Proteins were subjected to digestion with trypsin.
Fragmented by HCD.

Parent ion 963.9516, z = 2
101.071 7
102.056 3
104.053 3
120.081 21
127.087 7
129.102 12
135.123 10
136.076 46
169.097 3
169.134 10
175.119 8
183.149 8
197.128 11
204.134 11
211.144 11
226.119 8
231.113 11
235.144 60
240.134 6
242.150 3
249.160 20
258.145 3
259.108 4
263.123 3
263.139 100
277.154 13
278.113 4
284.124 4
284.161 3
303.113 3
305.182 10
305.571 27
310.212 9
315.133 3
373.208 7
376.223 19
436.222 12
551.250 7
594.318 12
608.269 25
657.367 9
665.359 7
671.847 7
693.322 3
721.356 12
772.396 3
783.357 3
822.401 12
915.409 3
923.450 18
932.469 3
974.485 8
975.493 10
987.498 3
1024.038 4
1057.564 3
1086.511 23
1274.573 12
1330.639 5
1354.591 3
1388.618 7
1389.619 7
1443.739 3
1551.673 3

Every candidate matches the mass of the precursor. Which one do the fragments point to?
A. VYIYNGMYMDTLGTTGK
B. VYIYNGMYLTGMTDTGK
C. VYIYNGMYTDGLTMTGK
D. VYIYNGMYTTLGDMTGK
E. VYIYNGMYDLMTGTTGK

The answer is VYIYNGMYTTLGDMTGK, option D. Count of matched b and y ions: 9 for A, 9 for B, 11 for C, 14 for D and 9 for E.

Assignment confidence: 0.99
Matched peaks:
263.14  b2
235.14  a2
136.08  imm. Y
608.27  y6
1086.51  y10
249.16  internal-YI-CO
376.22  b3
923.45  y9
277.15  internal-YI
129.10  y1-H2O
436.22  y4
1274.57  y12
721.36  y7
822.40  y8
204.13  y2
305.18  y3
1389.62  y13 iso1
551.25  y5
373.21  internal-TTLG
1388.62  y13
278.11  internal-YN
104.05  imm. M
1551.67  y14
303.11  internal-NGM
693.32  b6-NH3